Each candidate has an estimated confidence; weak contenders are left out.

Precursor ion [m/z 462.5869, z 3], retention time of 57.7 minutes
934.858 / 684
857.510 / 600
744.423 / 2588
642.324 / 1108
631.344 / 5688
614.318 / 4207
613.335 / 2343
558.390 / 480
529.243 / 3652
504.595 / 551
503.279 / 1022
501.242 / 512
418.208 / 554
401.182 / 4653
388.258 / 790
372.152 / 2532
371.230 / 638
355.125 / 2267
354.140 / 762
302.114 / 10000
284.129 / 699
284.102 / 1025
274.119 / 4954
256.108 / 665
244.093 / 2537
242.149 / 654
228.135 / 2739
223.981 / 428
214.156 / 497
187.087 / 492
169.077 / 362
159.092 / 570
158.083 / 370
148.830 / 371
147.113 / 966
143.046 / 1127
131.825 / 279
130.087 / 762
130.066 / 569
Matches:
* DWVQILQDQIK (99%)
Modifications: none
Monoisotopic mass: 1384.7351 Da
Intensity explained: 84%
Bond coverage: 8 of 10
Protein: BEN domain-containing protein 7 (BEND7, Q8N7W2)
Protein's organism: Homo sapiens
Measured neutral mass: 1384.739 Da
Residues the ladder does not order: D1-W2, Q9-I10
Peak identities:
130.087,y1-NH3
147.113,y1
159.092,W immonium
214.156,internal-QI-CO
228.135,internal-VQ
242.149,internal-QI
244.093,internal-QD
274.119,a2
284.102,b2-H2O
302.114,b2
371.230,y3-NH3
372.152,internal-QDQ
388.258,y3
401.182,b3
501.242,a4
503.279,y4
529.243,b4
613.335,y5-H2O
614.318,y5-NH3
631.344,y5
642.324,b5
744.423,y6
857.510,y7

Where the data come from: The sample was prepared from Homo sapiens. Proteins were digested with trypsin. Fragmentation: HCD.